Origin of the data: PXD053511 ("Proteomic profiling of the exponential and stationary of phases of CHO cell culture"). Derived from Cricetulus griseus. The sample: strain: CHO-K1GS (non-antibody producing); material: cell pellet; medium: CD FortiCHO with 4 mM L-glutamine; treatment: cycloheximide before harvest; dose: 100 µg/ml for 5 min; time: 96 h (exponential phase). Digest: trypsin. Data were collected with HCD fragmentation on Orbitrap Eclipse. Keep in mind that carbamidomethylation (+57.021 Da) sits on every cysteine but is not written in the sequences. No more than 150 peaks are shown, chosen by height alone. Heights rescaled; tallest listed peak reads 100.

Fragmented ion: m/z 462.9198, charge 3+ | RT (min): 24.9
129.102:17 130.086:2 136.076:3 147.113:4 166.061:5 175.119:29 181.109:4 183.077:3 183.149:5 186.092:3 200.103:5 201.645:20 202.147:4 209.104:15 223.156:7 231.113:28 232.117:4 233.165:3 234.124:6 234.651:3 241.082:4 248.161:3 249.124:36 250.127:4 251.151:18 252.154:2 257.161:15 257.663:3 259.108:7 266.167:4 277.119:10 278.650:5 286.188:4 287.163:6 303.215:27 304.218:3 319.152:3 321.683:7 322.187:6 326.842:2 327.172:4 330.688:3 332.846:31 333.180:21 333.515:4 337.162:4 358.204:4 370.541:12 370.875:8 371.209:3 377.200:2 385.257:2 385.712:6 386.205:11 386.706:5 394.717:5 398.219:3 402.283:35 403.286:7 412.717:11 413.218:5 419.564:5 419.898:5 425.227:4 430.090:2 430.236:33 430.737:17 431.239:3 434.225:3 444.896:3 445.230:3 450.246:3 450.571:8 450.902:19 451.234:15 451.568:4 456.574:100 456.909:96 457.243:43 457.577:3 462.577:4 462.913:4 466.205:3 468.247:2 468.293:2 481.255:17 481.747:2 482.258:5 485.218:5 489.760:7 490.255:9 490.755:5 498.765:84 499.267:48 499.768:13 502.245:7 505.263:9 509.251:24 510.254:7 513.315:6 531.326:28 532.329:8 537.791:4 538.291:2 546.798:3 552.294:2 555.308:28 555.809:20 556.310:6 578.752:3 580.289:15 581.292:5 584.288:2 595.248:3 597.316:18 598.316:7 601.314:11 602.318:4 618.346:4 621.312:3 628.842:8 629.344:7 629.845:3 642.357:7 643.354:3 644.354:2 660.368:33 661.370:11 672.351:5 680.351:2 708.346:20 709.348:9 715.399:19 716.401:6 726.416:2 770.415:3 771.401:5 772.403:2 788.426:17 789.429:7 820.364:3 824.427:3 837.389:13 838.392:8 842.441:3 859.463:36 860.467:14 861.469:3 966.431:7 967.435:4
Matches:
- KVCNVAPIAGETK, probability 90%
Mods: only the fixed ones
Monoisotopic mass: 1385.7337 Da
Precursor error: +2.8 ppm
Backbone bonds with an ion: 10 of 12
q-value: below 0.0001
Protein match: Nucleolar GTP-binding protein 2 (Gnl2, G3HE17)
Measured neutral mass: 1385.738 Da
Stretches of unproven order: K1-V2, C3-N4
Explained peaks: 147.113 (y1), 248.161 (y2), 377.200 (y3), 434.225 (y4), 505.263 (y5), 618.346 (y6), 715.399 (y7), 358.204 (y7^2+), 580.289 (y11^2+), 502.245 (b4), 601.314 (b5), 672.351 (b6), 129.102 (y1-H2O), 130.086 (y1-NH3), 209.104 (y4-NH3^2+), 621.312 (y12-NH3^2+), 186.092 (b3-NH3^2+), 485.218 (b4-NH3), 584.288 (b5-NH3), 644.354 (a6), 602.318 (b5 M+1), 716.401 (y7 M+1)